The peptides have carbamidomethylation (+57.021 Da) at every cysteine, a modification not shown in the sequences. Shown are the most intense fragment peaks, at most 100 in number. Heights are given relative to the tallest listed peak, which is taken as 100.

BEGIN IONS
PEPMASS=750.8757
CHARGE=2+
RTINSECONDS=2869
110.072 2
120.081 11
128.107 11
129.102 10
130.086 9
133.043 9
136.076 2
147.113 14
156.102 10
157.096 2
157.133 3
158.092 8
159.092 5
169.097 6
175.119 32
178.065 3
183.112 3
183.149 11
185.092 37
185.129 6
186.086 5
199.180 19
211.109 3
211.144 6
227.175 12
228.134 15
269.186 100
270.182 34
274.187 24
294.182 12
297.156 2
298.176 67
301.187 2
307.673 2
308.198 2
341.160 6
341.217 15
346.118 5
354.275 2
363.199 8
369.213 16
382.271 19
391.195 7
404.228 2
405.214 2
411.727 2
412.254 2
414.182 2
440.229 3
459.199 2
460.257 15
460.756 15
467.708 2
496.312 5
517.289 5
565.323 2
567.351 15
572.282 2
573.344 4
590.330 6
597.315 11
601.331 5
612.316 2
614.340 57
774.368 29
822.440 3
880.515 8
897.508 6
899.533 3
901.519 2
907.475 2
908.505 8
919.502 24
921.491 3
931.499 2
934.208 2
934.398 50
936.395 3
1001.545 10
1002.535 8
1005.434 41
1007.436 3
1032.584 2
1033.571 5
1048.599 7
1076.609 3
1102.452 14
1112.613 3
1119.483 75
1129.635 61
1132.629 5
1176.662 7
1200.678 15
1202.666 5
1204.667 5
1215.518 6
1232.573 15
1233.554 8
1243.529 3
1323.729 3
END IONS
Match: [Acetyl]-ILLNACCPGWVR - near certain
Calculated monoisotopic mass: 1499.7377 Da
Source protein: Carbonyl reductase [NADPH] 1 (CBR1, P16152)
Organism: Homo sapiens
Measured neutral mass: 1499.737 Da
Stretches of unproven order: G9-W10
Assigned peaks: 128.11: a1; 133.04: C(cam) immonium; 156.10: b1; 158.09: y1-NH3; 159.09: W immonium; 175.12: y1; 186.09: internal NA; 199.18: internal LL-CO; 227.18: internal LL; 228.13: internal LN; 269.19: b2; 274.19: y2; 341.16: internal PGW; 341.22: internal LLN; 346.12: internal NAC; 354.28: a3; 382.27: b3; 412.25: internal LLNA; 440.23: internal PGWV; 459.20: internal LNAC; 467.71: y7²⁺; 496.31: b4; 517.29: y4; 567.35: b5; 597.32: y5-NH3; 614.34: y5; 774.37: y6; 934.40: y7; 1005.43: y8; 1102.45: y9-NH3; 1119.48: y9; 1232.57: y10

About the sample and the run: The origin of the sample is Homo sapiens. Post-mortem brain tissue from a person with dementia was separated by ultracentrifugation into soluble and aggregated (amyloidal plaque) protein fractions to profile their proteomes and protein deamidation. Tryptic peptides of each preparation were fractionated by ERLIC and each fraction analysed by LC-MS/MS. Experimental condition: run type: fraction series; material: post-mortem brain tissue; clinical group: dementia; fraction: ERLIC fraction 04. The digestion used trypsin. MS2 fragmentation method: HCD.